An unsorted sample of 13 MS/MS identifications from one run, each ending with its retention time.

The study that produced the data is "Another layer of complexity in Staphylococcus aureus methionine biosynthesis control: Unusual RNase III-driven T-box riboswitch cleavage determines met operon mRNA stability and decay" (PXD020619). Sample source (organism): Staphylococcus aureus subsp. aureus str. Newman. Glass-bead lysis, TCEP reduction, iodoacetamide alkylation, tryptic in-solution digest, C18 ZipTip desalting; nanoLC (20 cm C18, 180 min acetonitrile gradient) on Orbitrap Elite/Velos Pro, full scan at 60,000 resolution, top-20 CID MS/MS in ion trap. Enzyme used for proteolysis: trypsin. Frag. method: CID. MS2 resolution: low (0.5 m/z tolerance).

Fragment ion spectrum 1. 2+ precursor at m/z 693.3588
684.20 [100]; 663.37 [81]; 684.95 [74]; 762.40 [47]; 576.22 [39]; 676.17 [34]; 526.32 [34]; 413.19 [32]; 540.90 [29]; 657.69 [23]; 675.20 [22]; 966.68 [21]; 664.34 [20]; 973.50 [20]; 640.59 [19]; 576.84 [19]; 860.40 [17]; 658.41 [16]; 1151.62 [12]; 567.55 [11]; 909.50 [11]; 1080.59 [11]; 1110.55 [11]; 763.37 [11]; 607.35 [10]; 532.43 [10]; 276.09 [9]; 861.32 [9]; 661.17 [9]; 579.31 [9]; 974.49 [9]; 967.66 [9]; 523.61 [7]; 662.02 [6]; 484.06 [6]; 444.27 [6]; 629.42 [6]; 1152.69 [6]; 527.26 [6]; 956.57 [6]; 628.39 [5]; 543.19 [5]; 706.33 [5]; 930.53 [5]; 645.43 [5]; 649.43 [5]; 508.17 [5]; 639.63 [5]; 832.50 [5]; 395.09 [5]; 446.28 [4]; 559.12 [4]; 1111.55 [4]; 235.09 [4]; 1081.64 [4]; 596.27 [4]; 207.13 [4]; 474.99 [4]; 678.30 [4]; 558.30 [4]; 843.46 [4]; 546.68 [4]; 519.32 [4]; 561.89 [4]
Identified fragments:
207.13	a2
235.09	b2
276.09	y2
413.19	y3
526.32	y4
527.26	y4 13C
540.90	y9^2
576.22	y10^2
596.27	a6
645.43	y5-H2O
663.37	y5
664.34	y5 13C
684.20	parent-H2O^2
706.33	b7-NH3
762.40	y6
763.37	y6 13C
832.50	a8
843.46	b8-NH3
860.40	b8
861.32	b8 13C
909.50	y7
956.57	b9-NH3
966.68	y8
967.66	y8 13C
973.50	b9
974.49	b9 13C
1080.59	y9
1081.64	y9 13C
1110.55	b10
1111.55	b10 13C
1151.62	y10
1152.69	y10 13C
ID: AYANGFVHLHTR (very high)
Elution time: 28.0 minutes

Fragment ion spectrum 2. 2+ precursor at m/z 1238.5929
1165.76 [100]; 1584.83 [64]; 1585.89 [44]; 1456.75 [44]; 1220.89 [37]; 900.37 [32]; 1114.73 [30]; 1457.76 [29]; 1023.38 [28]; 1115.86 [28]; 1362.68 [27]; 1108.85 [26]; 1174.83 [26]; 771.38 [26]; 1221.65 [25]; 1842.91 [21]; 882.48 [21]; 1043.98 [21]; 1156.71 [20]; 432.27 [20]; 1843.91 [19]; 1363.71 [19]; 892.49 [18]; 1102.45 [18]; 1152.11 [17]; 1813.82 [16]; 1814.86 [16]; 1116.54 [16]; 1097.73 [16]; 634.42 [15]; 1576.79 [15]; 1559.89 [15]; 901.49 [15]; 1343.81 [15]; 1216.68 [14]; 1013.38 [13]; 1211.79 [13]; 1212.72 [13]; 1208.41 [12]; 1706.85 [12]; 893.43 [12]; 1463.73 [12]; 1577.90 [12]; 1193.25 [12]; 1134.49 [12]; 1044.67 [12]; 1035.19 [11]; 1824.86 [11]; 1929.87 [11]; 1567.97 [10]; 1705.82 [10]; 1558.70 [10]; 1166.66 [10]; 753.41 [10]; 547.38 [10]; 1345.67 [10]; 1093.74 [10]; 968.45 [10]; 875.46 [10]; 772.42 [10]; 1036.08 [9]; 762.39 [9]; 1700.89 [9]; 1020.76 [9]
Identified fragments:
432.27	y3
547.38	y4
634.42	y5
753.41	y6-H2O
771.38	y6
772.42	y6 13C
875.46	b7-NH3
882.48	y7-H2O
892.49	b7
893.43	b7 13C
900.37	y7
901.49	y7 13C
1035.19	y17-H2O^2
1043.98	y17^2
1108.85	y18^2
1114.73	y9
1116.54	b9-H2O
1134.49	b9
1216.68	b10-NH3
1345.67	b11-NH3
1362.68	b11
1363.71	b11 13C
1456.75	y12
1457.76	y12 13C
1463.73	b12
1558.70	b13-H2O
1576.79	b13
1577.90	b13 13C
1584.83	y13
1585.89	y13 13C
1705.82	b14
1706.85	b14 13C
1813.82	y15
1814.86	y15 13C
1824.86	b15-H2O
1842.91	b15
1843.91	b15 13C
1929.87	b16
ID: FLEC[Carbamidomethyl]LNDKNVETIEHSDWVK (very high)
Elution time: 96.0 minutes

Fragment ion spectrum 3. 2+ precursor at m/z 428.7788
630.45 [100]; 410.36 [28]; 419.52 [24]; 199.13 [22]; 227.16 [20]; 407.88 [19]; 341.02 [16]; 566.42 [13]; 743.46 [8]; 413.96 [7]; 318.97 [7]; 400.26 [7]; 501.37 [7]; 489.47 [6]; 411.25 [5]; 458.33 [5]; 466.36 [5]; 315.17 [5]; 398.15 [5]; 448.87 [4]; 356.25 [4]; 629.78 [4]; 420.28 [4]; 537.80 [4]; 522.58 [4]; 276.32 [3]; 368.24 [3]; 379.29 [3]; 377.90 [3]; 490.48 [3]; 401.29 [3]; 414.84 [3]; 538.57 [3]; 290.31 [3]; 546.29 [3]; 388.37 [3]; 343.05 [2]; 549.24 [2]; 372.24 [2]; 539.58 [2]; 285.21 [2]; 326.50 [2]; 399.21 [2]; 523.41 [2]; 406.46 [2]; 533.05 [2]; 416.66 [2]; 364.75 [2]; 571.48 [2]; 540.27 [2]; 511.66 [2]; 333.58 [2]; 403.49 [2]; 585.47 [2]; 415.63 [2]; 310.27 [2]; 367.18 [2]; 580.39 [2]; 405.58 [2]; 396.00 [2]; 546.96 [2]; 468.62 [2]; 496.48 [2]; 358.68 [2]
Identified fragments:
199.13	a2
227.16	b2
356.25	b3
388.37	y4
419.52	parent-H2O^2
501.37	y5
630.45	y6
743.46	y7
ID: IIELAAVK (very high)
Elution time: 58.1 minutes

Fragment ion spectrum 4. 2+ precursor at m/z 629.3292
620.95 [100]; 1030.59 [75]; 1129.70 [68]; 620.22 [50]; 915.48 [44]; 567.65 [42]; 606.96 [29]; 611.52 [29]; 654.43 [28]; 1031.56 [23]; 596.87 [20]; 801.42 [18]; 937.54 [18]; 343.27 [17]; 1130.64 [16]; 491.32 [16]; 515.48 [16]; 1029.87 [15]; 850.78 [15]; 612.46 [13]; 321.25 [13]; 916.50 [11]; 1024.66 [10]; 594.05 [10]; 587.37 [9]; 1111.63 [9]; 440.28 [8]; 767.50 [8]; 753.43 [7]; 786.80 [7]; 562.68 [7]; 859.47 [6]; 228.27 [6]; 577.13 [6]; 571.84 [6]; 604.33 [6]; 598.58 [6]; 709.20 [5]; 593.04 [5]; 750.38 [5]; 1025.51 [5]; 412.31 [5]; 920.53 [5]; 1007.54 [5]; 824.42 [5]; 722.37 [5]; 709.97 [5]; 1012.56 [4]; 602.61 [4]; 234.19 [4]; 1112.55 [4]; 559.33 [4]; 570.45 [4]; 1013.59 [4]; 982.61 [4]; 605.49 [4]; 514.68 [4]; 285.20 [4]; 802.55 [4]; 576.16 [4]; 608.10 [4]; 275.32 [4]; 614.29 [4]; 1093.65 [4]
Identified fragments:
228.27	b2
234.19	y2
321.25	y3
343.27	b3
440.28	b4-NH3
491.32	y5
587.37	b5-NH3
604.33	b5
620.22	parent-H2O^2
654.43	y6
750.38	b6-NH3
767.50	b6
801.42	y7
802.55	y7 13C
824.42	b7
915.48	y8
916.50	y8 13C
920.53	b8-NH3
937.54	b8
1007.54	b9-NH3
1012.56	y9-H2O
1024.66	b9
1025.51	b9 13C
1030.59	y9
1031.56	y9 13C
1093.65	b10-H2O
1111.63	b10
1129.70	y10
1130.64	y10 13C
ID: KVDNFYGLSSK (very high)
Elution time: 39.8 minutes

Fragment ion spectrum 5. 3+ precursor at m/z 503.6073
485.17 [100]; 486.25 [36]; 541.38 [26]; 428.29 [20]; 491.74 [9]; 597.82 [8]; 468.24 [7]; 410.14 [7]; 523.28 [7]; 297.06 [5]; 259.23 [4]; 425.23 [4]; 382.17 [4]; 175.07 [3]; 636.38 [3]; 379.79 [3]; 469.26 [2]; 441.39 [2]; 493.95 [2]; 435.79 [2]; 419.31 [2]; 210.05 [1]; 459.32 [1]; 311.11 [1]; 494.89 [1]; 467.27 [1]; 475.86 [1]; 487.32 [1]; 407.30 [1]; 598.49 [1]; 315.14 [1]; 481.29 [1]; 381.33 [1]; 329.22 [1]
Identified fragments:
175.07	y1
379.79	y6^2
428.29	b4 or y7^2
485.17	y8^2
523.28	b5-H2O
541.38	b5 or y9^2
597.82	y10^2
636.38	b6-H2O
ID: EGQILLPHHTHAR (very high)
Elution time: 14.1 minutes

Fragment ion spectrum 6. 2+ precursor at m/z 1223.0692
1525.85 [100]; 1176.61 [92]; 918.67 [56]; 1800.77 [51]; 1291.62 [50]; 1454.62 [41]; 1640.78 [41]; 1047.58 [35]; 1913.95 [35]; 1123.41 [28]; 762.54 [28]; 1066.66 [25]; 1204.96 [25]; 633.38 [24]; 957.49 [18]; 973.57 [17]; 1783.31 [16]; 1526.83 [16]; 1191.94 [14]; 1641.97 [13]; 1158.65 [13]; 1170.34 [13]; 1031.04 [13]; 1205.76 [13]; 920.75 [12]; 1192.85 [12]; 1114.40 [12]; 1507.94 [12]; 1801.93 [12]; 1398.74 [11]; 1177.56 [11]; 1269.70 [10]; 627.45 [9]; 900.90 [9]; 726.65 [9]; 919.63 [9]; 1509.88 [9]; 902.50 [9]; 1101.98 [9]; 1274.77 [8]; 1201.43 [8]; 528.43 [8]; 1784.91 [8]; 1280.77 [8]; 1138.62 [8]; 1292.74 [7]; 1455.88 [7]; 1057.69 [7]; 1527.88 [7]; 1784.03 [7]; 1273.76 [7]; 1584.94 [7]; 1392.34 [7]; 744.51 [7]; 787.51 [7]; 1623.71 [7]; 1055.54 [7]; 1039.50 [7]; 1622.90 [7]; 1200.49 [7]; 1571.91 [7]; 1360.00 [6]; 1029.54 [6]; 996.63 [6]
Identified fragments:
627.45	b6-H2O
633.38	y6
744.51	y7-H2O
762.54	y7
787.51	b7-H2O
900.90	y16^2
902.50	b8-H2O
918.67	y9
919.63	y9 13C
957.49	y17^2
973.57	b9-H2O
1029.54	y10-H2O
1031.04	y18^2
1047.58	y10
1057.69	y19-H2O^2
1066.66	y19^2
1123.41	y20^2
1158.65	y11-H2O
1176.61	y11
1177.56	y11 13C
1269.70	b11
1273.76	y12-H2O
1291.62	y12
1292.74	y12 13C
1398.74	b12
1454.62	y13
1525.85	y14
1526.83	y14 13C
1584.94	b14
1622.90	y15-H2O
1640.78	y15
1641.97	y15 13C
1800.77	y16
1801.93	y16 13C
1913.95	y17
ID: VTLAFLC[Carbamidomethyl]DAYDEEGVEGSKDAR (very high)
Elution time: 102.0 minutes

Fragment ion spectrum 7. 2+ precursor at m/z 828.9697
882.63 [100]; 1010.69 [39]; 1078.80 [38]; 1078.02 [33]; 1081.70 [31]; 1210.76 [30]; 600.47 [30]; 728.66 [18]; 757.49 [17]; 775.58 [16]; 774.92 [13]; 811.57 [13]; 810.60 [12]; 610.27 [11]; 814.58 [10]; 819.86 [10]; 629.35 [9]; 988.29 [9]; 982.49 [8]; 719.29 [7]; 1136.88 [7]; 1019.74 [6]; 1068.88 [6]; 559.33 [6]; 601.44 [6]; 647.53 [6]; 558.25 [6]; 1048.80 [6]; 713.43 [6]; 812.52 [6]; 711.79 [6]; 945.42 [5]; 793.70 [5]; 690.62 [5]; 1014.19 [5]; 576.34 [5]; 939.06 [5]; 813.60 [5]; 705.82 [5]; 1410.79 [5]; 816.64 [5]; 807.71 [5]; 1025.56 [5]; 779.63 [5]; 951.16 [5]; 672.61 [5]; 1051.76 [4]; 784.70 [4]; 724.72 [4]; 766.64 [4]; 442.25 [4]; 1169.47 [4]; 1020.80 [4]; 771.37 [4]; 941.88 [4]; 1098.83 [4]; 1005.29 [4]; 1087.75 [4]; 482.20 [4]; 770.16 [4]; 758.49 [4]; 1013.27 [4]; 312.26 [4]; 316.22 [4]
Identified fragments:
316.22	b3-H2O
576.34	b5
629.35	b6-H2O
647.53	b6
672.61	y6
757.49	b7-H2O
775.58	b7
779.63	y14^2
819.86	parent-H2O^2
882.63	y8
1010.69	y9
1081.70	y10
1098.83	b10
1210.76	y11
1410.79	y13
ID: VFSIEAQPIIELAAR (very high)
Elution time: 120.5 minutes

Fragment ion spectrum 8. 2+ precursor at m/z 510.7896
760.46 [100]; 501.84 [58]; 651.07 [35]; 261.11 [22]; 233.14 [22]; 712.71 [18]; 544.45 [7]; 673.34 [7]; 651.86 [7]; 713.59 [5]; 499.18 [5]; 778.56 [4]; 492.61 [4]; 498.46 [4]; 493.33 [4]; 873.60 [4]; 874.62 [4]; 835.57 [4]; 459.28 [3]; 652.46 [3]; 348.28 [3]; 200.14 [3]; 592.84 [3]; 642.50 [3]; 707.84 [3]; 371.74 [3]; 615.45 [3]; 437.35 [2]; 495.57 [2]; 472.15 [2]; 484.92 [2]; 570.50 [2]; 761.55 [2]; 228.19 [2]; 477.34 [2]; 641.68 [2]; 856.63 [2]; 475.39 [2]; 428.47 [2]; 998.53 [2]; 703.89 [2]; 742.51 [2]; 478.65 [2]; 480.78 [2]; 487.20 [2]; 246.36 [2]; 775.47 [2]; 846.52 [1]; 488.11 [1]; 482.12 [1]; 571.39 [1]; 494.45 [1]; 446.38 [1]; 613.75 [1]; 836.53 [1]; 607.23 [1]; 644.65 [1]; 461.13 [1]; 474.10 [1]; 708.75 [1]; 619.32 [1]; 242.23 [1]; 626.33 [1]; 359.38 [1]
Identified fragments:
228.19	y2-H2O
233.14	a2
261.11	b2
348.28	b3
437.35	y8^2
459.28	b4-H2O
477.34	b4
501.84	parent-H2O^2
544.45	y5
760.46	y7
761.55	y7 13C
873.60	y8
ID: FLSEGQIVK (very high)
Elution time: 51.2 minutes

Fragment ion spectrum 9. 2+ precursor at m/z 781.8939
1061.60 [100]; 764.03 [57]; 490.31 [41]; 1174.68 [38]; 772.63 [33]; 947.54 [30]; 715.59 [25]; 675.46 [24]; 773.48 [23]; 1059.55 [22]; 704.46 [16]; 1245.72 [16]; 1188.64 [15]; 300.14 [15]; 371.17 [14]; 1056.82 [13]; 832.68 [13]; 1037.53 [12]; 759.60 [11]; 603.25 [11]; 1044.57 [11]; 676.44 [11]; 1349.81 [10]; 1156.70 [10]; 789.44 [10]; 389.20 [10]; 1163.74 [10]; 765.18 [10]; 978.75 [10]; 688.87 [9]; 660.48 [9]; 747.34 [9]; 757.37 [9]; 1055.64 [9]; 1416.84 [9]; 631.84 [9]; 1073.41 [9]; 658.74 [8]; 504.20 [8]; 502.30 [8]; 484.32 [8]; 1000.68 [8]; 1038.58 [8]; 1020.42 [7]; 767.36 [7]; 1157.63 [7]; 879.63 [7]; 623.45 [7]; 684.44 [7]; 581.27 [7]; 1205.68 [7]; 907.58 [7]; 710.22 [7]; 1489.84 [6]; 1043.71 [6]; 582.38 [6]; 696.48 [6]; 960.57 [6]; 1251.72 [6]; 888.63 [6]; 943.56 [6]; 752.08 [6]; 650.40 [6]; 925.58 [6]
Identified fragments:
300.14	b3-H2O
371.17	b4-H2O
389.20	b4 or y3
484.32	b5-H2O
490.31	y4
502.30	b5
623.45	y11^2
688.87	y12^2
704.46	y6
772.63	parent-H2O^2
832.68	y7
943.56	b9-NH3
947.54	y8
960.57	b9
1043.71	y9-H2O
1044.57	y9-NH3
1061.60	y9
1073.41	b10
1156.70	y10-H2O
1174.68	y10
1245.72	y11
1416.84	b13 or y13-NH3
ID: EGMALNDQTITIEK (very high)
Elution time: 74.8 minutes

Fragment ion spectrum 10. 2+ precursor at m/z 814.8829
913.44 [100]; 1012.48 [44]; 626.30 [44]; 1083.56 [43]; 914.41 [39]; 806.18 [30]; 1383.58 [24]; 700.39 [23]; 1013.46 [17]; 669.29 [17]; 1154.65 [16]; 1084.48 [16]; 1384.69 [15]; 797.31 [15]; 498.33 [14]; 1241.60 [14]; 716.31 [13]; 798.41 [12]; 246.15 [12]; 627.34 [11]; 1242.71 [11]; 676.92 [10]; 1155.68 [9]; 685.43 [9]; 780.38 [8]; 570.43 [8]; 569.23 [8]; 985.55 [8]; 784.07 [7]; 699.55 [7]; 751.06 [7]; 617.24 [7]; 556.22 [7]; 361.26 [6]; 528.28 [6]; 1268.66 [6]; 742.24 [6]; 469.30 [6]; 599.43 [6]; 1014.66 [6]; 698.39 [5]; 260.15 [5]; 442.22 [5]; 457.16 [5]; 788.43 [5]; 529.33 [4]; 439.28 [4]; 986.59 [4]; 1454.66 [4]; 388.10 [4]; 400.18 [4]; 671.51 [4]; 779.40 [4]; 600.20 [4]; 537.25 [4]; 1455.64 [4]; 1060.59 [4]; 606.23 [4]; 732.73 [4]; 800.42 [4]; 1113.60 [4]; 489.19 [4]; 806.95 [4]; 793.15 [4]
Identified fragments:
246.15	y2
260.15	b3
361.26	y3
388.10	b4
457.16	b5-H2O
498.33	y4
528.28	b6-H2O
569.23	y5
617.24	b7
626.30	y6
627.34	y6 13C
685.43	y13^2
698.39	b8-H2O
716.31	b8
751.06	y14^2
779.40	y15^2
800.42	b9-NH3
806.18	parent-H2O^2
913.44	y8
914.41	y8 13C
985.55	b10-H2O
986.59	b10-H2O 13C
1012.48	y9
1013.46	y9 13C
1060.59	b11
1083.56	y10
1084.48	y10 13C
1113.60	b12-H2O
1154.65	y11
1155.68	y11 13C
1241.60	y12
1242.71	y12 13C
1268.66	b13
1383.58	b14
1384.69	b14 13C
1454.66	b15
1455.64	b15 13C
ID: AGMQSAAVTWGAHDAR (very high)
Elution time: 40.7 minutes

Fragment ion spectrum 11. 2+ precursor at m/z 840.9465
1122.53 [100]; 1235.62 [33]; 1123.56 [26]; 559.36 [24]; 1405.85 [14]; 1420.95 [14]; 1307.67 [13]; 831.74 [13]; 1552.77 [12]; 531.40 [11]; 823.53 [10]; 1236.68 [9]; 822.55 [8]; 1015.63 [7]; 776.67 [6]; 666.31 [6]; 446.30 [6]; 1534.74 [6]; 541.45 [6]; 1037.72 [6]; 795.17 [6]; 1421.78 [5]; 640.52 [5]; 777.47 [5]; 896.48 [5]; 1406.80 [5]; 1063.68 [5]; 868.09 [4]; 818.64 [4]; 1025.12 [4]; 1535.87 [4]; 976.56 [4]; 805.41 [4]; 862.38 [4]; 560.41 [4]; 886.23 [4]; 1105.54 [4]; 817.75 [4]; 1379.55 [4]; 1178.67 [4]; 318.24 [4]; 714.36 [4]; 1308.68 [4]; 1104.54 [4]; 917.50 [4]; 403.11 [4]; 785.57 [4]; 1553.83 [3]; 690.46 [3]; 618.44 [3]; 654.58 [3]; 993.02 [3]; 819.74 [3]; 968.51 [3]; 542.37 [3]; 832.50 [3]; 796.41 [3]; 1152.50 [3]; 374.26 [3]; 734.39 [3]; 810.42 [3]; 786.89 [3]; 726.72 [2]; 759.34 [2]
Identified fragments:
374.26	y3
446.30	b4
531.40	a5
541.45	b5-H2O
559.36	b5
560.41	b5 13C
618.44	y10^2
666.31	y5
785.57	b7
831.74	parent-H2O^2
896.48	y7
1015.63	b9
1104.54	y9-H2O
1105.54	y9-NH3
1122.53	y9
1123.56	y9 13C
1178.67	b10
1235.62	y10
1236.68	y10 13C
1307.67	b11
1308.68	b11 13C
1405.85	y12
1406.80	y12 13C
1552.77	y13
1553.83	y13 13C
ID: KFGILPETEYEINK (very high)
Elution time: 78.3 minutes

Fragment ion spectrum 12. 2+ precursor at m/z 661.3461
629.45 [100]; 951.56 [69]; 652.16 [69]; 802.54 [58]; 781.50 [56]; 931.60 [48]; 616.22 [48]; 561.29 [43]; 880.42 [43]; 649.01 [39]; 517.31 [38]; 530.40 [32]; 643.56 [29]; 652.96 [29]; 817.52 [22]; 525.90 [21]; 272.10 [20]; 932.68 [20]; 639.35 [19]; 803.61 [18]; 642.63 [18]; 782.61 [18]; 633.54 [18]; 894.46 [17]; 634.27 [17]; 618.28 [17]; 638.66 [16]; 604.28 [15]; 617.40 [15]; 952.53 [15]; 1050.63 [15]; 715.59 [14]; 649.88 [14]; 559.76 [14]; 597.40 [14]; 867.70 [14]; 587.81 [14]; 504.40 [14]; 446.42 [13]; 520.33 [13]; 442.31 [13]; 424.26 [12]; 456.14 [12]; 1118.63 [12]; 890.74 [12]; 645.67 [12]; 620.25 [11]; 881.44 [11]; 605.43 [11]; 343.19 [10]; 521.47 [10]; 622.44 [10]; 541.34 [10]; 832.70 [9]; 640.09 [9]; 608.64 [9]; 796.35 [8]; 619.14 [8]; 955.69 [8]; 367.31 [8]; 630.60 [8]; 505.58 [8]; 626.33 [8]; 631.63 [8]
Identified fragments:
446.42	y4
517.31	y5
520.33	b4
530.40	y10^2
587.81	y11^2
616.22	y6
617.40	y6 13C
652.16	parent-H2O^2
715.59	y7
802.54	y8
803.61	y8 13C
931.60	y9
932.68	y9 13C
ID: M[Oxidation]DKESVVASLAR (very high)
Elution time: 39.0 minutes

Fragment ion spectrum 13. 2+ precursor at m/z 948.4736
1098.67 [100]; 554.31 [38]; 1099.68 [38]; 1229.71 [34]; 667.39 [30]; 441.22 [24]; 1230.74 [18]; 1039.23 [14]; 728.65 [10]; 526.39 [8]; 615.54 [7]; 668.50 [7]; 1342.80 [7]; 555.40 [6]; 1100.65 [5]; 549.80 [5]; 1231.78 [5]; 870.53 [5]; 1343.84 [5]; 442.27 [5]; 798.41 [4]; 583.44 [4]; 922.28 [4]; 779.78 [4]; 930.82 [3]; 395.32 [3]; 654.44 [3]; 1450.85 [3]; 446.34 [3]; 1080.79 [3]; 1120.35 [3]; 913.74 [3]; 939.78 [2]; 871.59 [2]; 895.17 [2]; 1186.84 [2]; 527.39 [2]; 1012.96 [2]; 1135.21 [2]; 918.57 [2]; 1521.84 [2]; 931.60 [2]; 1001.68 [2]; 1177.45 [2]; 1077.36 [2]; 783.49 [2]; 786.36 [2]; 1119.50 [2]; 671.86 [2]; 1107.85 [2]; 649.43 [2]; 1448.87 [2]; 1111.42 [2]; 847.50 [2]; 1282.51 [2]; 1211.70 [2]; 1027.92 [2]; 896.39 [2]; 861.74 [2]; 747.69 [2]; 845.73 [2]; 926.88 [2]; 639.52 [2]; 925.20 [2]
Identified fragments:
441.22	b4
442.27	b4 13C
446.34	y4
526.39	a5
549.80	y10^2
554.31	b5
555.40	b5 13C
583.44	y5
615.54	y11^2
654.44	y6
667.39	b6
668.50	b6 13C
728.65	y13^2
783.49	y7
798.41	b7
870.53	y8
871.59	y8 13C
939.78	parent-H2O^2
1098.67	y10
1099.68	y10 13C
1229.71	y11
1230.74	y11 13C
1342.80	y12
1343.84	y12 13C
1450.85	b13
1521.84	b14
ID: [Gln->pyro-Glu]-QTIDLLMPMSEAHASLR (very high)
Elution time: 125.7 minutes